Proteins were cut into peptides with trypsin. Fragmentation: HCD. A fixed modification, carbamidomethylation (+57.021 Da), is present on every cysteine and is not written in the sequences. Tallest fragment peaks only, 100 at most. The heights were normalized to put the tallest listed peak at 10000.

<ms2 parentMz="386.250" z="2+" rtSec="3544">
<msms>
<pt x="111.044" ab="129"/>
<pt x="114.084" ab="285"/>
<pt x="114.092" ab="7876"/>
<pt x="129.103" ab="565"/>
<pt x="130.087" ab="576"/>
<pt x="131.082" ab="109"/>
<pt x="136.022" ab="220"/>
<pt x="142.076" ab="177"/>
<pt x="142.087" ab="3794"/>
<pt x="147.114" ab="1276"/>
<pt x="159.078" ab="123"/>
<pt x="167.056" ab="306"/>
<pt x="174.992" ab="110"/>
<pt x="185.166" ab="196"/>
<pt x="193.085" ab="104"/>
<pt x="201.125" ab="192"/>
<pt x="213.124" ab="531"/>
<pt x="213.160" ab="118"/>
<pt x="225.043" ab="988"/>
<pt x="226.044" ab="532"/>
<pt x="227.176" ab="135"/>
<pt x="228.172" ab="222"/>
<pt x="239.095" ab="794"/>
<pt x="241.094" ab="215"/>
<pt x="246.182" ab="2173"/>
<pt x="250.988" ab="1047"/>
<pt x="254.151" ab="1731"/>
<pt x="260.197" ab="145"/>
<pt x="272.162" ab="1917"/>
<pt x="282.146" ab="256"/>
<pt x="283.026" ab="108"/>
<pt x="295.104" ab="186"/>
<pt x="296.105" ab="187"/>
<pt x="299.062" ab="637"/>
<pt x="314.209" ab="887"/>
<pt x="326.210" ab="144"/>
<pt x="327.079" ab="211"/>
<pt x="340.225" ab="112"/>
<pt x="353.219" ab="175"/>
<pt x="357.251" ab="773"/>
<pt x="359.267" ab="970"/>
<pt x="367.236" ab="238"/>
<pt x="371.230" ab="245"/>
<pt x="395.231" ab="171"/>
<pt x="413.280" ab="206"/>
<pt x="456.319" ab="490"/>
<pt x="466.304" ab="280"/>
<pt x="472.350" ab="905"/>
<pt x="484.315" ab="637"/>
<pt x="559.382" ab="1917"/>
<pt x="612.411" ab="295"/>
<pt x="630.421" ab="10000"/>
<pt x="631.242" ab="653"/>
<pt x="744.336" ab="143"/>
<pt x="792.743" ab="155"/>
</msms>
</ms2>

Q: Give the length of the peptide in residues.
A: It has 7 residues.

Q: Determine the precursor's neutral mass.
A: Evaluating 2 × (m/z − 1.00728) gives 770.485 Da.

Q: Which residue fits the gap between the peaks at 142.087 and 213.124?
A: A gap of 71.037 fits alanine (A), residue mass 71.037.

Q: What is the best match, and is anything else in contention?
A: [+42.0106]-VASLLVK
Estimated probability: 90%
Runners-up: -

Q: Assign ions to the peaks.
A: 147.114 (y1); 246.182 (y2); 359.267 (y3); 472.350 (y4); 559.382 (y5); 630.421 (y6); 142.087 (b1); 213.124 (b2); 129.103 (y1-18); 130.087 (y1-17); 228.172 (y2-18); 612.411 (y6-18); 282.146 (b3-18); 395.231 (b4-18); 114.092 (a1); 272.162 (a3); 131.082 (AS-28 internal); 159.078 (AS internal); 185.166 (LV-28 internal); 201.125 (SL internal); 213.160 (LV internal); 227.176 (LL internal); 314.209 (SLL internal); 413.280 (SLLV internal)